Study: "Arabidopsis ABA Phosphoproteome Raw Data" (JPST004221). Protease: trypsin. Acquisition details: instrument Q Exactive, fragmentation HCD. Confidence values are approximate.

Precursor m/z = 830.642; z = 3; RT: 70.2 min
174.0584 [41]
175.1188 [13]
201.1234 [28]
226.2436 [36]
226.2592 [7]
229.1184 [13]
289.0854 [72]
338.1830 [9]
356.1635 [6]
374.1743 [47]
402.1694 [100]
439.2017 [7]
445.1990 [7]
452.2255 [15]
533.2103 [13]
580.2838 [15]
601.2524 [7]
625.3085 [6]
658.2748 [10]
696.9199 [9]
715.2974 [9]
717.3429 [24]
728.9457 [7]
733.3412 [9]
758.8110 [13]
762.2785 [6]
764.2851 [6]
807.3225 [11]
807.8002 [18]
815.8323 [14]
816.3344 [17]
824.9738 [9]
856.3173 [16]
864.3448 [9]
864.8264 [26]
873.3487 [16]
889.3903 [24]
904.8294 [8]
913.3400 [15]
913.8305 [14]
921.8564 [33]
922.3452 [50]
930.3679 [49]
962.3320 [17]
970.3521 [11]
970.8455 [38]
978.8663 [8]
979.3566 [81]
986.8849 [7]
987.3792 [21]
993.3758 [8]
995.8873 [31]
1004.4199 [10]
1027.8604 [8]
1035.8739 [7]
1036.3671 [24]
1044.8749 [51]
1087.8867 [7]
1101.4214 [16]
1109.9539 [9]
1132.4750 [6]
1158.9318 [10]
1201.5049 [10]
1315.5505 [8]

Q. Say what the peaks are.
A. b1 = 174.0584, y1 = 175.1188, int. DL-CO = 201.1234, int. DL = 229.1184, b2 = 289.0854, y2 = 338.1830, a3 = 374.1743, b3 = 402.1694, y7++ = 445.1990, y3 = 452.2255, b4 = 533.2103, y4 = 580.2838, y10-H3PO4++ = 601.2524, y11-H3PO4++ = 658.2748, y17+++ = 696.9199, y12-H3PO4++ = 715.2974, y5 = 717.3429, y13-H3PO4++ = 758.8110, b6 = 762.2785, y12++ = 764.2851, y13++ = 807.8002, y14-H3PO4++ = 815.8323, y14-H3PO4++ isotope = 816.3344, y14++ = 864.8264, y15-H3PO4++ = 873.3487, y7 = 889.3903, y15-NH3++ = 913.8305, y16-H3PO4++ = 930.3679, y16-H2O++ = 970.3521, y16++ = 979.3566, y17-H3PO4++ = 995.8873, y8 = 1004.4199, y17-H2O++ = 1035.8739, y17-NH3++ = 1036.3671, y17++ = 1044.8749, y18++ = 1101.4214, y19-H3PO4++ = 1109.9539, y9 = 1132.4750, y19++ = 1158.9318, y10-H3PO4 = 1201.5049, y11-H3PO4 = 1315.5505

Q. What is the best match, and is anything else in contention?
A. [Acetyl]-MDLMNDNSNNS[Phospho]QDGDHQNYR
Match confidence: 99%